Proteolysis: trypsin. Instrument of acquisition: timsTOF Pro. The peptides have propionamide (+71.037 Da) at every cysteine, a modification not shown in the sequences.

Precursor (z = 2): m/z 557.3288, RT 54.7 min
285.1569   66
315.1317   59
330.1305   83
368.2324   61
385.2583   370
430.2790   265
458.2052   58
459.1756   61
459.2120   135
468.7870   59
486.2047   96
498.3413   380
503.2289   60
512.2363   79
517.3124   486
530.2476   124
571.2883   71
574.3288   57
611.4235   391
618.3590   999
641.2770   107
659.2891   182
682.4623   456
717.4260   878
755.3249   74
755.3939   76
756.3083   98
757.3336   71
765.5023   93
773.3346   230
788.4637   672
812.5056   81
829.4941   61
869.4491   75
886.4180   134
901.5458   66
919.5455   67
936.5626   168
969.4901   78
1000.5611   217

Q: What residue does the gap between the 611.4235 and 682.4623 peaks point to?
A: The step is 71.0388; alanine (A) has residue mass 71.0371 and matches it.

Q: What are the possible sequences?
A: IGNM[+15.9949]ALLPIR
Estimated confidence: 99%

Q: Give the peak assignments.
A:
- b_3, 285.1569
- y_3-17, 368.2324
- y_3, 385.2583
- b_5-17, 486.2047
- y_4, 498.3413
- b_5, 503.2289
- y_5, 611.4235
- y_6, 682.4623
- y_7-64, 765.5023
- y_7, 829.4941
- y_9-64, 936.5626
- y_9, 1000.5611

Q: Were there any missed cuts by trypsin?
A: Count: 0.